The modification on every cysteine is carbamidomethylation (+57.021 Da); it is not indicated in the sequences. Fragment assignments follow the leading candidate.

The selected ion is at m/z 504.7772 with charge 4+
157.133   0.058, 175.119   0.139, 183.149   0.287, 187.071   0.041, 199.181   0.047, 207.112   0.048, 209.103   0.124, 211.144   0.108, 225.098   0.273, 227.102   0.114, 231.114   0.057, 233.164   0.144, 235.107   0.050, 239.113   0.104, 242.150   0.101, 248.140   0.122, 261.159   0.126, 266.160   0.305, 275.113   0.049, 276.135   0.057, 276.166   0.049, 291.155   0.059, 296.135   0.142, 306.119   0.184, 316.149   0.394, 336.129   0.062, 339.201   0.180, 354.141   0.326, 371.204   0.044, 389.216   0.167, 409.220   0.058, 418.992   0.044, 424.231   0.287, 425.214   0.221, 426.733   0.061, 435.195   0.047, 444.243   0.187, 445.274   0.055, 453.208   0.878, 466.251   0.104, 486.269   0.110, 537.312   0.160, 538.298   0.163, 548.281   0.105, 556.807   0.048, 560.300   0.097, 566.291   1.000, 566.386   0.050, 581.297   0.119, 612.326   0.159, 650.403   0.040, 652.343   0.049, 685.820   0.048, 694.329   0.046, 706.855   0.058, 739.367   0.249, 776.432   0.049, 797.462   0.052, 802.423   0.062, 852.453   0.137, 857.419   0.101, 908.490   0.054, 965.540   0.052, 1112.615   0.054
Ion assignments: [(183.149, "internal LP-CO"), (209.103, "internal AH"), (211.144, "internal LP"), (225.098, "b2"), (227.102, "internal PE"), (233.164, "internal FL-CO"), (242.150, "internal LQ"), (248.140, "internal QF-CO"), (261.159, "internal FL"), (266.160, "internal HK"), (276.135, "internal QF"), (291.155, "y5^2"), (296.135, "internal SAH"), (316.149, "y3"), (336.129, "b3-H2O"), (339.201, "internal PLQ"), (354.141, "b3"), (389.216, "internal LQF"), (409.220, "internal ISAH"), (424.231, "internal SAHK"), (425.214, "a4"), (426.733, "y8^2"), (435.195, "b4-H2O"), (444.243, "y4"), (453.208, "b4"), (486.269, "internal PLQF"), (538.298, "a5"), (548.281, "b5-H2O"), (556.807, "y10^2"), (566.291, "b5"), (581.297, "y5"), (612.326, "y11-NH3^2"), (652.343, "y6"), (739.367, "y7"), (776.432, "b7"), (852.453, "y8"), (965.540, "y9"), (1112.615, "y10")]
Top candidate: HSEVLPLQFLISAHKPEA (0.99)
Elemental formula: C93H146N24O26; Theoretical neutral mass: 2015.0840 Da; Precursor mass error: -2.1 ppm; Intensity explained: 79%; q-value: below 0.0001; Neutral mass: 2015.080 Da; Residues whose order the peaks leave open: H1-S2, P6-L7, P16-A18

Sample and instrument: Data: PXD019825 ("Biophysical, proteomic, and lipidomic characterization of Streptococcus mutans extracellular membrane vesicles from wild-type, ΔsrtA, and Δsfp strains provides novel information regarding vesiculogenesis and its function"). This sample is of Streptococcus mutans serotype C origin. Conditions of this sample: material: cytoplasmic membrane; medium: Terleckyj defined medium; genotype: srtA deletion. Protease used: trypsin. Instrument for these spectra: Q Exactive HF.